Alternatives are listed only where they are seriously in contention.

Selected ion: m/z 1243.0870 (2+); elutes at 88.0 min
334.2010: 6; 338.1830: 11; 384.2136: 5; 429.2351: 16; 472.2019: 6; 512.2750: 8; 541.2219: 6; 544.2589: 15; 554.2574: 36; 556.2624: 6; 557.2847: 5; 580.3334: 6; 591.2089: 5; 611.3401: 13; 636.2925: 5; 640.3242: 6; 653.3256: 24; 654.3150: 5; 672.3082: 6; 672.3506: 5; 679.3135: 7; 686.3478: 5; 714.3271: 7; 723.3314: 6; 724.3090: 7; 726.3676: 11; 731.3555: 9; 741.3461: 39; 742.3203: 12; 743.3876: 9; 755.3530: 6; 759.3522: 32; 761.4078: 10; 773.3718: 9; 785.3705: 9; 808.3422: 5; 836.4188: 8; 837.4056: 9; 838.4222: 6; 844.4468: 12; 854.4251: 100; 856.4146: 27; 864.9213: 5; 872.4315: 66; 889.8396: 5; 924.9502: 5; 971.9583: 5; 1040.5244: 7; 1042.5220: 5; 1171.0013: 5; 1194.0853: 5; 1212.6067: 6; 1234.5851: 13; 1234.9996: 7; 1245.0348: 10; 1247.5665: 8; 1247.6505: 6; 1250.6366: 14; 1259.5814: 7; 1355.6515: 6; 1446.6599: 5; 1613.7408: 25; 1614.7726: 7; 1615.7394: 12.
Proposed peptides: {"LSEVDQSIPAWEFQAMVSEYR": "99%"}
Modifications: none
Elemental formula: C111H165N27O36S
Calculated monoisotopic mass: 2484.1631 Da
Precursor mass error: -1.5 ppm
Explained intensity: 59%
Residues whose order the peaks leave open: L1-V4, Q6-S7, P9-A10, F13-M16, S18-E19, Y20-R21
Fragment annotation:
- y2, 338.18
- b4, 429.24
- int. EVDQ, 472.20
- b5, 544.26
- y4, 554.26
- y5-NH3, 636.29
- y5, 653.33
- b6-H2O, 654.32
- y11-H2O 2+, 714.33
- y11 2+, 723.33
- a7, 731.36
- b7-H2O, 741.35
- b7-NH3, 742.32
- b7, 759.35
- a8, 844.45
- b8-H2O, 854.43
- b8, 872.43
- b10, 1040.52
- parent-NH3 2+, 1234.59
- y10, 1259.58
- b12, 1355.65
- y13, 1613.74

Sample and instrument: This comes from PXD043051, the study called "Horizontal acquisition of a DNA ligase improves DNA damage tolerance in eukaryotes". Sample from Adineta vaga. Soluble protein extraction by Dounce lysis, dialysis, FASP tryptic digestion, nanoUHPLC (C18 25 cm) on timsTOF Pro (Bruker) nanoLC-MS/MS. Sample conditions: material: whole animal soluble protein extract. Cleavage enzyme: trypsin. The peptides were measured on timsTOF Pro.